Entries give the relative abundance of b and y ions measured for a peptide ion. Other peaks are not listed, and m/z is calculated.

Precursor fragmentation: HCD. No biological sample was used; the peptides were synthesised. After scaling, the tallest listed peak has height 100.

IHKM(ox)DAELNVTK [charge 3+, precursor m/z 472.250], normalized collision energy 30
147.113;52 = y1
248.160;78 = y2
251.150;43 = b2
263.644;3 = b4^2+
287.682;4 = y5^2+
321.157;33 = b5^2+
347.229;21 = y3
356.676;21 = b6^2+
379.245;4 = b3
421.197;19 = b7^2+
461.272;54 = y4
477.739;17 = b8^2+
534.761;36 = b9^2+
574.356;70 = y5
582.800;48 = y10^2+
584.295;4 = b10^2+
641.308;11 = b5
651.330;100 = y11^2+
703.398;56 = y6
712.345;4 = b6
774.436;23 = y7
841.387;11 = b7
889.463;10 = y8
954.471;3 = b8
1036.498;13 = y9
1068.514;4 = b9

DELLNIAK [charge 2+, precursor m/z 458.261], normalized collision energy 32
147.113;16 = y1
218.150;39 = y2
245.077;100 = b2
331.234;19 = y3
336.226;2 = y6^2+
358.161;12 = b3
445.277;44 = y4
558.361;84 = y5
671.445;84 = y6
800.488;2 = y7

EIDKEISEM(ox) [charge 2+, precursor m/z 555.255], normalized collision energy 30
166.053;100 = y1
243.134;12 = b2
295.096;12 = y2
382.128;29 = y3
486.256;88 = b4
615.298;12 = b5
728.383;12 = b6
752.349;6 = y6
867.376;35 = y7

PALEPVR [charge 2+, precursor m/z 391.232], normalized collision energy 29
169.097;37 = b2
175.119;16 = y1
282.181;8 = b3
371.240;46 = y3
411.224;5 = b4
500.283;24 = y4
613.367;84 = y5
684.404;100 = y6

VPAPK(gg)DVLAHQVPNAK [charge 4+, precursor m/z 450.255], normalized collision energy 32
147.113;33 = y1
197.128;21 = b2
218.150;18 = y2
268.166;8 = b3
332.193;10 = y3
397.219;63 = y7^2+
411.229;15 = b7^2+
429.246;100 = y4
432.738;37 = y8^2+
489.280;48 = y9^2+
510.951;53 = y13^3+
528.314;37 = y5
538.814;28 = y10^2+
566.981;33 = y15^3+
596.328;21 = y11^2+
635.849;12 = b11^2+
656.373;36 = y6
717.397;8 = y12^2+
722.383;13 = b6
765.923;32 = y13^2+
793.432;29 = y7
801.442;7 = y14^2+
864.469;17 = y8

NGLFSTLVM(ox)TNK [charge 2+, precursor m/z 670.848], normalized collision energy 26
147.113;3 = y1
172.072;33 = b2
261.156;4 = y2
285.156;100 = b3
362.203;7 = y3
432.224;12 = b4
509.239;13 = y4
519.256;3 = b5
528.773;3 = y9^2+
585.315;2 = y10^2+
608.307;21 = y5
721.391;15 = y6
822.439;20 = y7
909.471;63 = y8
1056.539;96 = y9
1169.623;4 = y10

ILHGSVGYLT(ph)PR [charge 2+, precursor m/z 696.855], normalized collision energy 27
175.119;3 = y1
227.175;3 = b2
272.172;76 = y2
364.234;33 = b3
421.256;6 = b4
453.186;5 = y3
508.288;5 = b5
566.270;4 = y4
583.771;100 = y10^2+
607.356;11 = b6
640.313;17 = y11^2+
664.378;4 = b7
729.333;5 = y5
786.355;14 = y6
827.441;5 = b8
885.423;6 = y7
940.525;3 = b9
972.455;9 = y8
1029.476;29 = y9
1166.535;7 = y10

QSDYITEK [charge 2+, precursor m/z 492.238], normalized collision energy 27
147.113;24 = y1
216.098;5 = b2
276.155;18 = y2
327.179;3 = y5^2+
331.125;2 = b3
377.203;100 = y3
384.692;2 = y6^2+
428.208;2 = y7^2+
490.287;69 = y4
494.188;1 = b4
653.350;28 = y5
768.377;30 = y6
837.362;3 = b7
855.409;19 = y7

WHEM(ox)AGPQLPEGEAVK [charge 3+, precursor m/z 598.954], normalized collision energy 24
147.113;1 = y1
324.146;2 = b2
364.645;4 = b6^2+
365.193;54 = y7^2+
413.171;4 = b7^2+
421.735;5 = y8^2+
477.200;32 = b8^2+
503.282;4 = y5
533.742;27 = b9^2+
534.290;6 = y10^2+
600.224;2 = b4
632.325;3 = y6
671.261;4 = b5
728.282;18 = b6
729.378;100 = y7
842.462;11 = y8
953.393;26 = b8
970.520;1 = y9
1066.477;14 = b9

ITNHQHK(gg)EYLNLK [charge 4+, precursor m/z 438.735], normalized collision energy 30
147.113;41 = y1
215.139;9 = b2
244.166;4 = y4^2+
260.197;20 = y2
325.697;2 = y5^2+
374.240;23 = y3
475.253;19 = y10^3+
487.252;3 = b7^2+
487.324;16 = y4
511.287;9 = y7^2+
513.267;19 = y11^3+
535.943;5 = b12^3+
546.950;100 = y12^3+
551.773;5 = b8^2+
579.817;13 = y8^2+
633.305;14 = b9^2+
643.846;3 = y9^2+
650.387;28 = y5
689.847;5 = b10^2+
712.376;35 = y10^2+
731.358;4 = b6
746.868;6 = b11^2+
769.397;8 = y11^2+
779.430;27 = y6
1021.568;6 = y7

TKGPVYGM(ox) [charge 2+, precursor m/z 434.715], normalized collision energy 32
166.053;100 = y1
223.075;71 = y2
230.150;19 = b2
287.171;4 = b3
352.192;2 = b7^2+
386.138;30 = y3
483.293;9 = b5
639.281;5 = y6
646.356;4 = b6
703.377;9 = b7

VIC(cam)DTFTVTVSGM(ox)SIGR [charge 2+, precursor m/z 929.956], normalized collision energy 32
175.119;26 = y1
213.160;26 = b2
232.140;21 = y2
345.224;8 = y3
373.190;22 = b3
432.257;16 = y4
488.217;11 = b4
589.265;8 = b5
636.313;20 = y6
723.345;67 = y7
736.333;9 = b6
822.414;38 = y8
837.381;8 = b7
923.461;100 = y9
1022.530;49 = y10
1123.578;64 = y11
1270.646;38 = y12
1371.694;11 = y13
1486.721;21 = y14
1646.751;16 = y15

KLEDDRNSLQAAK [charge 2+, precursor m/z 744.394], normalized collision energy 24
147.113;5 = y1
218.150;11 = y2
289.187;16 = y3
371.229;8 = b3
417.246;9 = y4
486.256;27 = b4
600.304;11 = b10^2+
601.283;19 = b5
623.805;11 = y11^2+
635.823;38 = b11^2+
671.341;100 = b12^2+
680.347;69 = y12^2+
887.506;20 = y8
1002.533;24 = y9
1071.543;10 = b9
1117.560;9 = y10
1199.601;10 = b10
1270.639;12 = b11
1341.676;10 = b12
1359.686;7 = y12